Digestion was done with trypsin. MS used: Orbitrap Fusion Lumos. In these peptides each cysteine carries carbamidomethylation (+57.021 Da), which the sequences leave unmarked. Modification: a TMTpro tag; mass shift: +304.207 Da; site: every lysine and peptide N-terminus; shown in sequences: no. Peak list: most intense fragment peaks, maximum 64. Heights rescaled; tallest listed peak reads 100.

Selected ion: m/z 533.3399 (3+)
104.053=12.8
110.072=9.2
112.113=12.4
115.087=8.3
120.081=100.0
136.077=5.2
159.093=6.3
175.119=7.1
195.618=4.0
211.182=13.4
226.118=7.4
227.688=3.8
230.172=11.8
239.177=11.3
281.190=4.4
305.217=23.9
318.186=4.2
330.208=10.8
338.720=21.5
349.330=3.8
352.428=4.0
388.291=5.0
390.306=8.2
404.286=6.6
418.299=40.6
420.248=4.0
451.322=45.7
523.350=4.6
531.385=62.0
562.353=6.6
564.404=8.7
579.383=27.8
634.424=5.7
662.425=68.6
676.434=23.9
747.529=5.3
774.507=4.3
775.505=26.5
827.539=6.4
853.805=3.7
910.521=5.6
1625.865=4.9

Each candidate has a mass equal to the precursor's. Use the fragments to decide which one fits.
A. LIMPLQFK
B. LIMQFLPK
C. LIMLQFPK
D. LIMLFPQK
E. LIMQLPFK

Candidate D, LIMLFPQK. Count of matched b and y ions: 4 for A, 4 for B, 5 for C, 8 for D and 4 for E.

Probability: 0.99
Peak assignments: {"F immonium": 120.081, "b3": 662.425, "b2": 531.385, "y1": 451.322, "b1": 418.299, "y2": 579.383, "b4": 775.505, "cleaved tag": 305.217, "y3": 676.434, "y3++": 338.720, "M immonium": 104.053, "y3-NH3++": 330.208, "a1": 390.306, "internal PQ": 226.118, "y2-NH3": 562.353, "a3": 634.424}